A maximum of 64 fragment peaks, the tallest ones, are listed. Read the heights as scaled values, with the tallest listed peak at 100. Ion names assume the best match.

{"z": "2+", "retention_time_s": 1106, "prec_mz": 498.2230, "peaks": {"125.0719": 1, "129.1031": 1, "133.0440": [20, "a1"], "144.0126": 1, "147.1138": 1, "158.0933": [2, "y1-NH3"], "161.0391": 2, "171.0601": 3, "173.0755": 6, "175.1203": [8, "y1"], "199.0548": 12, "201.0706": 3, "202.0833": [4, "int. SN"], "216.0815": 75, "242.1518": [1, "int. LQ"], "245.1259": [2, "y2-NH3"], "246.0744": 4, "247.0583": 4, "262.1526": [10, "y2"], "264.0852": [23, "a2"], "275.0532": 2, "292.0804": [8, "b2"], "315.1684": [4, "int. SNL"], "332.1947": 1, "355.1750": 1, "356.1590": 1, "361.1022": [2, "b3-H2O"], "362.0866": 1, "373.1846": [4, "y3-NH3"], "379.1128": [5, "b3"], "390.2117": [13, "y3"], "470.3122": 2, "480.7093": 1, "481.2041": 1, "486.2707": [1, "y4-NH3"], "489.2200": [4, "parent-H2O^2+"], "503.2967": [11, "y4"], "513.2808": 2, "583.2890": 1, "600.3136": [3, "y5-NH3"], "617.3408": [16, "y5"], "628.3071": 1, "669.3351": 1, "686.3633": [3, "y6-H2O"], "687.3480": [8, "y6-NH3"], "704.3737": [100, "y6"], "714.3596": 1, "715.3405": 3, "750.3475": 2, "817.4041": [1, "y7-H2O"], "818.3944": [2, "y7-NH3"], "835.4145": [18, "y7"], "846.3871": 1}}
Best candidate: C[Carbamidomethyl]MSNLQSR (confident, 99%)
Modified residues: carbamidomethylation on C1; Elemental formula: C37H66N14O14S2; Theoretical neutral mass: 994.4324 Da; Precursor mass error: -1.0 ppm; Cleavages seen: 7 of 7; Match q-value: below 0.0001

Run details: For digestion, trypsin was used. Fragmentation: HCD; instrument: Orbitrap Exploris 480.